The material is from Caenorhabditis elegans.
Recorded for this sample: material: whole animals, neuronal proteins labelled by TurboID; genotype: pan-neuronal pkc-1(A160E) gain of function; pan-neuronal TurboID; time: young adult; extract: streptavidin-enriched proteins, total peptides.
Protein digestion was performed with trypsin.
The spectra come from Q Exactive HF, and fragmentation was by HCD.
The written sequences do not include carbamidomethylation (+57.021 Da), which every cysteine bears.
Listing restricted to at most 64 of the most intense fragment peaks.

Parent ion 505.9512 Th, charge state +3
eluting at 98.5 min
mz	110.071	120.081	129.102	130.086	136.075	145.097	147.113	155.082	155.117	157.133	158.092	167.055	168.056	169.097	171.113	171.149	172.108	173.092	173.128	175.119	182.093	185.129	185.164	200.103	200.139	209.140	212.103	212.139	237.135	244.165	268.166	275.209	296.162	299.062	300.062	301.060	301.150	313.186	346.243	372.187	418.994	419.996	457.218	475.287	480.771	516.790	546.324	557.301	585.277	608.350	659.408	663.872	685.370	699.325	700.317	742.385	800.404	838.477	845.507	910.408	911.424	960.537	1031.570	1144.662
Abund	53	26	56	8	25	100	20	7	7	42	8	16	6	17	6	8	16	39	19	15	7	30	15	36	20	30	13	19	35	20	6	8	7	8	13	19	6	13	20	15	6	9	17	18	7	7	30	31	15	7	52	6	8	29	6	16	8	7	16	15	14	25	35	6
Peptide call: TAQAIADSVLAEAKK
Certainty: 0.99
Monoisotopic mass: 1514.8304 Da
Precursor mass error: +0.9 ppm
Intensity explained: 41%
Bond coverage: 12 of 14
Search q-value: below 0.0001
Taxon: Caenorhabditis elegans
Precursor neutral mass: 1514.832 Da
Order taken from the database: T1-A2, S8-V9
Assigned peaks: 145.097 is a2, 129.102 is y1-H2O, 659.408 is y6, 173.092 is b2, 1031.570 is y10, 546.324 is y5, 960.537 is y9, 147.113 is y1, 346.243 is y3, 475.287 is y4, 845.507 is y8, 372.187 is b4, 313.186 is internal-QAI, 130.086 is y1-NH3, 685.370 is b14++, 275.209 is y2, 480.771 is y9++, 155.082 is b2-H2O, 608.350 is y12++, 1144.662 is y11, 663.872 is y13-NH3++, 301.150 is b3